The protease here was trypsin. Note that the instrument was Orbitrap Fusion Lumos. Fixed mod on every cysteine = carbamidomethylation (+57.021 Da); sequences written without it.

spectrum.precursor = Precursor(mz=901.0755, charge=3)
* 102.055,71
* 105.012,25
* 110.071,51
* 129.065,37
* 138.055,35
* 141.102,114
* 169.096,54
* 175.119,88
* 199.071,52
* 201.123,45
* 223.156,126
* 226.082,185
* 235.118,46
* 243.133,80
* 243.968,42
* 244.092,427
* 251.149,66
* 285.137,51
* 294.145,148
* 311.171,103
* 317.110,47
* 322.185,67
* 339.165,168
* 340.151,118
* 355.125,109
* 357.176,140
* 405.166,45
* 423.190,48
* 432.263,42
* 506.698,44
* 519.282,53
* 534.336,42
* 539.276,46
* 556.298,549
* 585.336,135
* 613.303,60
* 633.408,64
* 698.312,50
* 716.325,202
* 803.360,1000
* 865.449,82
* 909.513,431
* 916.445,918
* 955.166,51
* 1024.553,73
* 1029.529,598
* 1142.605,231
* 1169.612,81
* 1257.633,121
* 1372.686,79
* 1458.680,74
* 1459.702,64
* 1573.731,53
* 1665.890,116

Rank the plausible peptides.
ENLEQDLGDDNSNDLLLSCPHFR
Confidence: very strong
Lower-ranked matches: none

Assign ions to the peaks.
y1 175.119
y2 322.185
y4 556.298
y5 716.325
y6 803.360
y7 916.445
y8 1029.529
y9 1142.605
y10 1257.633
b2 244.092
b3 357.176
y4-NH3 539.276
b2-H2O 226.082
b3-H2O 339.165
b3-NH3 340.151
a1 102.055
int LS 201.123
int PH 235.118
int LE 243.133
int DNS 317.110
imm. H 110.071

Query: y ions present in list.
y1, y2, y4, y5, y6, y7, y8, y9 and y10.